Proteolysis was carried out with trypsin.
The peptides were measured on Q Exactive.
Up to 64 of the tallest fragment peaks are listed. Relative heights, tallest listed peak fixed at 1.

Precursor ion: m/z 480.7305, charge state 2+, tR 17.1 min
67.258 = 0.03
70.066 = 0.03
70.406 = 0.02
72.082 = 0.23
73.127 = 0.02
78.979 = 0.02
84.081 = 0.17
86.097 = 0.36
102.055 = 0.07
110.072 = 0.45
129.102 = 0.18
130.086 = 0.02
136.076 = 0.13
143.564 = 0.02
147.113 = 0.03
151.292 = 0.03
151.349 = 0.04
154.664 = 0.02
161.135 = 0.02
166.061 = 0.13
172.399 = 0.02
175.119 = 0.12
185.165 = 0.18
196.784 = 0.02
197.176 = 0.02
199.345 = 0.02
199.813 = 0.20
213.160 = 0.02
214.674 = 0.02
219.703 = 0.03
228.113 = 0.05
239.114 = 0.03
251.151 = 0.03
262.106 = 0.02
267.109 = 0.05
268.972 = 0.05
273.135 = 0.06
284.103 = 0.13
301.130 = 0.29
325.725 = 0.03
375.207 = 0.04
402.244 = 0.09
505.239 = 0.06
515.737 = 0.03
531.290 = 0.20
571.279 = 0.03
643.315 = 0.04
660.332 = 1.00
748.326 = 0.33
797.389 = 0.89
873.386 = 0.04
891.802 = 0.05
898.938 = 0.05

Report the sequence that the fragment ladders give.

The precursor sits at m/z 480.7305 with charge 2+, so the neutral mass is 959.446 Da.

y series | from C-terminus | start H2O + H+ (19.018):
y1 175.119: +156.101 = R
y3 402.244: +227.125 = a gap that fits A + R, or L/I + N, or Q + V (order open)
y4 531.290: +129.046 = E
y5 660.332: +129.042 = E
y6 797.389: +137.057 = H
Whole peptide (MH+) minus the last y ion: 163.06 = Y

Putting the steps together: YHEE<gap 227.125>R. This is not a full sequence.

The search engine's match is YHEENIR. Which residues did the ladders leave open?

227.125: NI, 227.127 by calculation
Peptide mass: 959.446 Da (calculated).

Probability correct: 99%
Fragment matches: immonium L/I = 86.10 | immonium E = 102.06 | immonium H = 110.07 | immonium Y = 136.08 | y1 = 175.12 | internal-HE-CO = 239.11 | internal-HE = 267.11 | a2 = 273.14 | b2 = 301.13 | y3 = 402.24 | y4 = 531.29 | y5 = 660.33 | y6 = 797.39